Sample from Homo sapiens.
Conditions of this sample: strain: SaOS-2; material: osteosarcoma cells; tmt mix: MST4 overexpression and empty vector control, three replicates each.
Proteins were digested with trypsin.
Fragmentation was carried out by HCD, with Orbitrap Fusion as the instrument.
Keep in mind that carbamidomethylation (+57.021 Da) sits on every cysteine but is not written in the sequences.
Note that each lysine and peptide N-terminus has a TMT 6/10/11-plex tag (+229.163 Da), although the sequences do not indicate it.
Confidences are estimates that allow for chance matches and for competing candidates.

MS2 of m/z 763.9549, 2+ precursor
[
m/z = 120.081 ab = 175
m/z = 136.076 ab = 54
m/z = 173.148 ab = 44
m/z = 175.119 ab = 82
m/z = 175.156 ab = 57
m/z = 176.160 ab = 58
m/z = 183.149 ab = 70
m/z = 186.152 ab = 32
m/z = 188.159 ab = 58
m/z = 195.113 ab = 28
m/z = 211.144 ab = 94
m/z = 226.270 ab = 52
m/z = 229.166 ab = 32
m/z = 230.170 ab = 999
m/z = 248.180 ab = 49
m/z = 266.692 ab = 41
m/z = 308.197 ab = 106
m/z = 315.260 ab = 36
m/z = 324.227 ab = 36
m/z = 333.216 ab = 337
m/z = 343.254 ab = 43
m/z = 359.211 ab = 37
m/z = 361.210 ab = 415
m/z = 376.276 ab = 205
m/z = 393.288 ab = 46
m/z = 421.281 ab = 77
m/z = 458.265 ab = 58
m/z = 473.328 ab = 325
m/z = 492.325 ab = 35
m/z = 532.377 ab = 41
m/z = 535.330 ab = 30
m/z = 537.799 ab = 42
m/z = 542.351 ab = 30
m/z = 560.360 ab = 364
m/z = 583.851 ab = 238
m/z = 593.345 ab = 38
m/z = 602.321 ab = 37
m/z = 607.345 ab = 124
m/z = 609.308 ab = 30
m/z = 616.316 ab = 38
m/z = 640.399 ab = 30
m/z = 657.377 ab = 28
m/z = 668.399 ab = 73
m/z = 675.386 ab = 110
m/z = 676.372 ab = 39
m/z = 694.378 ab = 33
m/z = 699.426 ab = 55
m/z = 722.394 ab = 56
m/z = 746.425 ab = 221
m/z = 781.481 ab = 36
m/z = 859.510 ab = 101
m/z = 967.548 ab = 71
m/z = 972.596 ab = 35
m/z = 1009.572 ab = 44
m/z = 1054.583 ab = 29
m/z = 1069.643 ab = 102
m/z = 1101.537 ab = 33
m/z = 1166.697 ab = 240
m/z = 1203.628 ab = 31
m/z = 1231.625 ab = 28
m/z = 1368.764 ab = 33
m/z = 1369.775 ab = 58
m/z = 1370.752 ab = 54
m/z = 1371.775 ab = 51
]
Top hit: MPPLIADSPK (confident, 99%)
Formula: C64[13C]8H121N13[15N]2O18S; Monoisotopic mass: 1525.8944 Da; Mass error: +0.6 ppm; Intensity explained: 73%; Backbone bonds with an ion: 9 of 9; Protein match: 5'-AMP-activated protein kinase catalytic subunit alpha-2 (PRKAA2, P54646); Position in protein: 370-379; Species: Homo sapiens; Observed mass: 1525.895 Da; Order not shown by the fragments: none
Peak labels: {"183.149": "internal-PL-CO", "195.113": "internal-PP", "211.144": "internal-PL", "230.170": "tag ion", "308.197": "internal-PPL", "324.227": "internal-PLI", "333.216": "a1", "361.210": "b1", "376.276": "y1", "421.281": "internal-PPLI", "458.265": "b2", "473.328": "y2", "535.330": "y8 2+", "542.351": "y3-H2O", "560.360": "y3", "583.851": "y9 2+", "607.345": "internal-PPLIAD", "657.377": "y4-H2O", "668.399": "b4", "675.386": "y4", "746.425": "y5", "781.481": "b5", "859.510": "y6", "967.548": "b7", "972.596": "y7", "1054.583": "b8", "1069.643": "y8", "1166.697": "y9"}